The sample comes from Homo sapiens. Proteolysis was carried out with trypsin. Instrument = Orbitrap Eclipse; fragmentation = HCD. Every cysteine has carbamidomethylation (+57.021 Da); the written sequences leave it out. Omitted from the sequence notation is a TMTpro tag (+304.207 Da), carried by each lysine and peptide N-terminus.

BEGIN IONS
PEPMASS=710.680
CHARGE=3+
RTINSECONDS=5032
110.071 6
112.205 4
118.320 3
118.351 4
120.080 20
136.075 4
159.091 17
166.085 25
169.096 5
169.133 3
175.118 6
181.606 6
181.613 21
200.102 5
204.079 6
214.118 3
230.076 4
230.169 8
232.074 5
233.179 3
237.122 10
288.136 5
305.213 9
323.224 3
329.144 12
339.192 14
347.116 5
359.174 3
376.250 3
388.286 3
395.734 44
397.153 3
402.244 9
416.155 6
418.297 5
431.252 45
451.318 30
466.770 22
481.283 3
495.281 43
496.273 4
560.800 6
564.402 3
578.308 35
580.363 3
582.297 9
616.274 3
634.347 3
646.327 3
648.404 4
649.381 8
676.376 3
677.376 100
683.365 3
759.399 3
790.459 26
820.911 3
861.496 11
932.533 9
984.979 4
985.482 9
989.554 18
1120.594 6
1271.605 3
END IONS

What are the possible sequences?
{"GSEVIAAGMVVNDWCAF": "99%"}

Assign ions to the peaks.
677.376 b4, 431.252 b2-H2O, 578.308 b3, 790.459 b5, 166.085 y1, 120.080 immonium F, 989.554 b8, 159.091 immonium W, 329.144 internal VND, 861.496 b6, 237.122 y2, 305.213 intact tag, 932.533 b7, 649.381 a4, 1120.594 b9, 204.079 internal CA-CO, 416.155 internal NDW, 200.102 internal AAG, 288.136 internal GMV, 232.074 internal CA, 347.116 internal WC, 230.076 internal ND, 214.118 internal VN, 397.153 y3, 359.174 internal AGMV

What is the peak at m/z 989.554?
The signal at m/z 989.554 is annotated b8: the first 8 residues (GSEVIAAG), charge 1+.

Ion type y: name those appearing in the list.
y1, y2 and y3.

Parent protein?
Eukaryotic translation initiation factor 6 (EIF6, P56537), residues 189 to 205.

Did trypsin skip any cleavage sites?
No missed cleavages.